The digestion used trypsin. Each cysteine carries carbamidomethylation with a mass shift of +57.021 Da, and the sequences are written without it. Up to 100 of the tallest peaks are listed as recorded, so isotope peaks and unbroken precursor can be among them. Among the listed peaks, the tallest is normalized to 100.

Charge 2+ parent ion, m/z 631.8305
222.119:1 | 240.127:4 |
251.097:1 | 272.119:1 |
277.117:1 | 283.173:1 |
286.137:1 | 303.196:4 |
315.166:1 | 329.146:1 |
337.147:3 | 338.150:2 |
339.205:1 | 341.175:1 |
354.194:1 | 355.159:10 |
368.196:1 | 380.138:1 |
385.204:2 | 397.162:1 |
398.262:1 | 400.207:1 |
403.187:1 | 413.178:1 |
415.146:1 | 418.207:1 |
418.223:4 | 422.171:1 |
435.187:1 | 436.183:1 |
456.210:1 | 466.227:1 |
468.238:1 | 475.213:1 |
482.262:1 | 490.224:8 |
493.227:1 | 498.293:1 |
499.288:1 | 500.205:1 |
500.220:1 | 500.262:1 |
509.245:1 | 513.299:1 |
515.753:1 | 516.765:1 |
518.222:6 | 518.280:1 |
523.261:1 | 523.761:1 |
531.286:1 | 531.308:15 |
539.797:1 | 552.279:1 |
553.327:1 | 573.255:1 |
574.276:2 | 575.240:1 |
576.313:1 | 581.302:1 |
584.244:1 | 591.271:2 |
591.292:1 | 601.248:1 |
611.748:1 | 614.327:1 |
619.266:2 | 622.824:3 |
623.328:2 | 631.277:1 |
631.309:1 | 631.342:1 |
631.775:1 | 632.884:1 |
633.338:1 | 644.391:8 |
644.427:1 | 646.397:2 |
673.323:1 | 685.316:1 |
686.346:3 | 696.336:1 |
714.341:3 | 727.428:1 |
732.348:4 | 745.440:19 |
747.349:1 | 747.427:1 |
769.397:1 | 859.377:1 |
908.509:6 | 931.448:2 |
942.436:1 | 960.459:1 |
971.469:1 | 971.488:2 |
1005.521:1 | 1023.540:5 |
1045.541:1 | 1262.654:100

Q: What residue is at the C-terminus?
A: Lysine, K.

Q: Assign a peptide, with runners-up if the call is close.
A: [-17.0265]-QKDYTILDGVK
Match confidence: 99%

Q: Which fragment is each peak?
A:
- b2-H2O, 222.119
- LDG internal, 286.137
- y3, 303.196
- b3-H2O, 337.147
- b3, 355.159
- LDGV internal, 385.204
- y4, 418.223
- a4, 490.224
- DYTI internal, 493.227
- b4-H2O, 500.205
- b9(2+), 509.245
- y5-H2O, 513.299
- b4, 518.222
- y5, 531.308
- y10(2+), 576.313
- a5, 591.271
- b5-H2O, 601.248
- b5, 619.266
- prec-H2O(2+), 622.824
- prec-H2O(2+) iso1, 623.328
- y6, 644.391
- b6-H2O, 714.341
- y7-H2O, 727.428
- b6, 732.348
- y7, 745.440
- y8, 908.509
- b8-H2O, 942.436
- b8, 960.459
- y9-H2O, 1005.521
- y9, 1023.540
- prec, 1262.654

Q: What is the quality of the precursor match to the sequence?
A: Since the calculated m/z is 631.8350, the error works out to -7.1 ppm.